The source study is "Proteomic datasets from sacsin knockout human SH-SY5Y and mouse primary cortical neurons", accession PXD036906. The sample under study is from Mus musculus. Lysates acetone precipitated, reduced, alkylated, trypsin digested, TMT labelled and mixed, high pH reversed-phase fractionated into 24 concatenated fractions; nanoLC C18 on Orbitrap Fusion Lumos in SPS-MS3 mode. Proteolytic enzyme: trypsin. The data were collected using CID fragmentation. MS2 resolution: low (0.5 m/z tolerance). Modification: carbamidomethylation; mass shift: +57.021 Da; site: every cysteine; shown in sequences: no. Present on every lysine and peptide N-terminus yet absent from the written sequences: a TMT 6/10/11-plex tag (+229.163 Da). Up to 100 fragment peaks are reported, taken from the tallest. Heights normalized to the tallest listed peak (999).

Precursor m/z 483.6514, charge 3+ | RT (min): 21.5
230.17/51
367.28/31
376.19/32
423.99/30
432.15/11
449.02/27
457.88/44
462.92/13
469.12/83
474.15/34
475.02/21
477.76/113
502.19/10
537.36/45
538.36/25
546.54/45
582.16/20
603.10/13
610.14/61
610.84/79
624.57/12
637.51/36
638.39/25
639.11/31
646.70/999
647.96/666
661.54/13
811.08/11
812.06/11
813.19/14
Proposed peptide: GSQTIKK (90%)
Modifications: only the fixed ones
Elemental formula: C56[13C]12H120N13[15N]3O17
Theoretical neutral mass: 1447.9331 Da
Mass error: -0.5 ppm
Backbone bonds with an ion: 4 of 6
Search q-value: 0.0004
Protein: Integrin beta-1 (Itgb1, P09055)
Protein's organism: Mus musculus
Fragment annotation: y2^2 367.28, y1 376.19, y3^2 423.99, parent-H2O^3 477.76, b6^2 537.36, y6^2 582.16